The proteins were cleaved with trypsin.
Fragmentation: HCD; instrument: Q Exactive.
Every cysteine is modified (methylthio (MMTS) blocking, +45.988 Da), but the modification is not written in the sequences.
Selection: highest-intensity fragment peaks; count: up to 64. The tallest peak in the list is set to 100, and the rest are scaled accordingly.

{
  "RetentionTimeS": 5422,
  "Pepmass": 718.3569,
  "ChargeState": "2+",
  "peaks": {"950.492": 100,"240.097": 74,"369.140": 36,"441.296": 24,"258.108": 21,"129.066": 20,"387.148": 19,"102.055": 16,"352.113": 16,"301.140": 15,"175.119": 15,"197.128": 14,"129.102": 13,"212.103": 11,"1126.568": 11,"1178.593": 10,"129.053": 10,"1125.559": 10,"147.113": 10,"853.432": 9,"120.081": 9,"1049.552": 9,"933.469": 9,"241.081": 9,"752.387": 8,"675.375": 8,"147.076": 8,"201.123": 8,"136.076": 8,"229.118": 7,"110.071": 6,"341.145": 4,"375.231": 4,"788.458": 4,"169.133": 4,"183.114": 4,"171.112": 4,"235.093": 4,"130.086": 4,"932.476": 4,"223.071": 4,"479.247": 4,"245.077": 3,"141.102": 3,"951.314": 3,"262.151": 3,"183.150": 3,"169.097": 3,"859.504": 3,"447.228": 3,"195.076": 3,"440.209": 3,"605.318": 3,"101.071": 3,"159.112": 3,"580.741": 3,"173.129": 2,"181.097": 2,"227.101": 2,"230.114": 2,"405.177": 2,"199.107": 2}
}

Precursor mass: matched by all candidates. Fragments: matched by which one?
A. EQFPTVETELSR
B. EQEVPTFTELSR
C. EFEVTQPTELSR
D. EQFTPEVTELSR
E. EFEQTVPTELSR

EQEVPTFTELSR, listed as B.

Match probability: 99%
Fragment assignments:
101.071  Imm-Q
102.055  a1+
120.081  Imm-F
169.133  internal-VP-CO
171.112  internal-PT-CO
173.129  internal-LS-CO
175.119  y1+
181.097  internal-PT-H2O
197.128  internal-VP
199.107  internal-PT
201.123  internal-LS
229.118  internal-EV
230.114  a2+
240.097  b2-H2O+
241.081  b2-NH3+
258.108  b2+
262.151  y2+
369.140  b3-H2O+
375.231  y3+
387.148  b3+
605.318  y5+
752.387  y6+
853.432  y7+
932.476  y8-H2O+
933.469  y8-NH3+
950.492  y8+
1049.552  y9+
1178.593  y10+